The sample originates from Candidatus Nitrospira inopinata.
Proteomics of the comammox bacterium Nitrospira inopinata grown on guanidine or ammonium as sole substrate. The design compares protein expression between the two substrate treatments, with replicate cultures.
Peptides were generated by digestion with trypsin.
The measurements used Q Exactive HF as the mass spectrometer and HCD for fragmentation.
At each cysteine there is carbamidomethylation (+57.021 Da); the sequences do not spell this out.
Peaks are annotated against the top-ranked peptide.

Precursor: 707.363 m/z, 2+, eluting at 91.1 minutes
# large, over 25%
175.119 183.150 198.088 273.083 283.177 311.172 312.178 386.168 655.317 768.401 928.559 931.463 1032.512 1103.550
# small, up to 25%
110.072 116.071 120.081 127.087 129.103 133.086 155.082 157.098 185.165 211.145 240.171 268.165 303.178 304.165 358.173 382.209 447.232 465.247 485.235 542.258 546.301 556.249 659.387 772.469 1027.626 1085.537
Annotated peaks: 175.119 y1+, 312.178 y2+, 556.249 y4+, 655.317 y5+, 768.401 y6+, 931.463 y7+, 1032.512 y8+, 1103.550 y9+, 198.088 b2+, 311.172 b3+, 382.209 b4+, 1085.537 y9-H2O+, 465.247 b5-H2O+, 283.177 a3+, 183.150 internal PI-CO, 211.145 internal PI, 110.072 imm H
Matches:
  (+43.01)-GPIATYLVEDHR: 85%
Modifications: carbamylation on the N-terminus
Backbone bonds with an ion: 9 of 11
Protein match: Hemerythrin-like domain-containing protein (NITINOP_0167, A0A0S4KLA6)
Protein positions: 10-21
Protein's organism: Candidatus Nitrospira
Measured neutral mass: 1412.711 Da